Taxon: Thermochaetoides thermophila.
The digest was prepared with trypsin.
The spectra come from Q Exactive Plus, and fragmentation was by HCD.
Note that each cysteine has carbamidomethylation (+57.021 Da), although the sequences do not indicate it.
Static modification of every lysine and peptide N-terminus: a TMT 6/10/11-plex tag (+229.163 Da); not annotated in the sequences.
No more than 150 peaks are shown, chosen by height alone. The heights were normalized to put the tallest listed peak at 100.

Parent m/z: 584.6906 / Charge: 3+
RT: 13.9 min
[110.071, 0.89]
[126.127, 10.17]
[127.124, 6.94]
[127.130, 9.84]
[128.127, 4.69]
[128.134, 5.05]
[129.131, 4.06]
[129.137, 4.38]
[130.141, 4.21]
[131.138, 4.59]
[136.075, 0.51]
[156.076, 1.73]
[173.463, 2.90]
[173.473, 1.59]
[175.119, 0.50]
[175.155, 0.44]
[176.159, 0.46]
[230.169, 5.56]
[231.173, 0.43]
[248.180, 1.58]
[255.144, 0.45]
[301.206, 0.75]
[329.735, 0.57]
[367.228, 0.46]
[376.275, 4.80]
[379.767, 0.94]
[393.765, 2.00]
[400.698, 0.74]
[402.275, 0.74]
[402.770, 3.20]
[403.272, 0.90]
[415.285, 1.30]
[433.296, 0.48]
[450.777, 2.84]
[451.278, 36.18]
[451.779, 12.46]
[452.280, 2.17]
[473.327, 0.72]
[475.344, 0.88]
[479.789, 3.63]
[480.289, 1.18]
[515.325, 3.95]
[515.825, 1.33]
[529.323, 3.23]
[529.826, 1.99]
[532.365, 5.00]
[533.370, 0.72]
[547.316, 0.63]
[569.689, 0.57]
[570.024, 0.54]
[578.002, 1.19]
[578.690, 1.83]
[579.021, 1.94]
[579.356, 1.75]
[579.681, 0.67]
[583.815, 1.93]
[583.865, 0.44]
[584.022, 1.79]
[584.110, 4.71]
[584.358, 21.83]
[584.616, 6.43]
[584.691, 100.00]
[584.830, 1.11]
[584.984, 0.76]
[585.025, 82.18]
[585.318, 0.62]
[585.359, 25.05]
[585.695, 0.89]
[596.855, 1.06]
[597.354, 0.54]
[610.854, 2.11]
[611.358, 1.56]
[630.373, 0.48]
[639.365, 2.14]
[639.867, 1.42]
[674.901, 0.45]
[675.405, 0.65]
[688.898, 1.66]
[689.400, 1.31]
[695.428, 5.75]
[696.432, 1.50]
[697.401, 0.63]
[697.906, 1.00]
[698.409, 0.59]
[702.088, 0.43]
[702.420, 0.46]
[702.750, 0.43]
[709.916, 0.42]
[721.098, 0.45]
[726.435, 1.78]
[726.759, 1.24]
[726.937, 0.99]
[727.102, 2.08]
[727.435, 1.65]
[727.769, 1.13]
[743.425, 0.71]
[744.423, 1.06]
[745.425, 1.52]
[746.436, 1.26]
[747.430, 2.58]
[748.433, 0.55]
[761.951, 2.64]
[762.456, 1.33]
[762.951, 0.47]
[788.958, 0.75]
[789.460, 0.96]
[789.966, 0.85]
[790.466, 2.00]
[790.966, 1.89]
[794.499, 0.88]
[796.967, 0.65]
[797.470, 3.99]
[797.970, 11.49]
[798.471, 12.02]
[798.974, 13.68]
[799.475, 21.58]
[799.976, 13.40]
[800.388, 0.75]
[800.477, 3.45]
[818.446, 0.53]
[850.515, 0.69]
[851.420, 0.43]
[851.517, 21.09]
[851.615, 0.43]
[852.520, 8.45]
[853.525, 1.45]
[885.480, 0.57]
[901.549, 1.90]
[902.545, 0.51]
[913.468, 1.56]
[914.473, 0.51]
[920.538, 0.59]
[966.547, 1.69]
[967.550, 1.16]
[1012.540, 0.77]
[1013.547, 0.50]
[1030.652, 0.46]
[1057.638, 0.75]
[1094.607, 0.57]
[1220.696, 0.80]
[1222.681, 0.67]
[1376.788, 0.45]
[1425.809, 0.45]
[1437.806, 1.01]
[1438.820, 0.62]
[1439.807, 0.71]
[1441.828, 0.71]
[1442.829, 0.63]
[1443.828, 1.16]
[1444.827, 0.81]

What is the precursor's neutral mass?
1751.050 Da, where the mass equals 3 times (m/z − 1.00728).

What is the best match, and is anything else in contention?
AKQN[Deamidated]GVYGVK [almost certain, 99%]

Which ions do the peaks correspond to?
584.691 precursor+++, 585.025 precursor+++ 13C, 451.278 b4++, 585.359 precursor+++ 13C2, 851.517 y6, 451.779 b4++ 13C, 126.127 reporter, 127.130 reporter, 852.520 y6 13C, 127.124 reporter, 695.428 y4, 230.169 tag ion, 128.134 reporter, 532.365 y3, 376.275 y1, 128.127 reporter, 131.138 reporter, 129.137 reporter, 130.141 reporter, 129.131 reporter, 479.789 b5++, 529.323 b6++, 452.280 b4++ 13C2, 639.365 b8++, 610.854 b7++, 393.765 b3++, 529.826 b6++ 13C, 579.021 precursor-H2O+++ 13C, 901.549 b4, 578.690 precursor-H2O+++, 726.435 y9++, 579.356 precursor-H2O+++ 13C2, 966.547 y7, 688.898 b9++, 727.435 y9++ 13C2, 611.358 b7++ 13C, 696.432 y4 13C, 853.525 y6 13C2, 639.867 b8++ 13C, 689.400 b9++ 13C, 480.289 b5++ 13C, 967.550 y7 13C, 726.937 y9++ 13C, 585.695 precursor+++ 13C3, 794.499 y5, 475.344 y2, 1220.696 b7, 301.206 b1, 1057.638 b6, 533.370 y3 13C, 329.735 b2++, 1094.607 y8, 136.075 Y immonium, 902.545 b4 13C, 1376.788 b9, 231.173 tag ion 13C

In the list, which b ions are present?
b1, b2, b3, b4, b5, b6, b7, b8 and b9.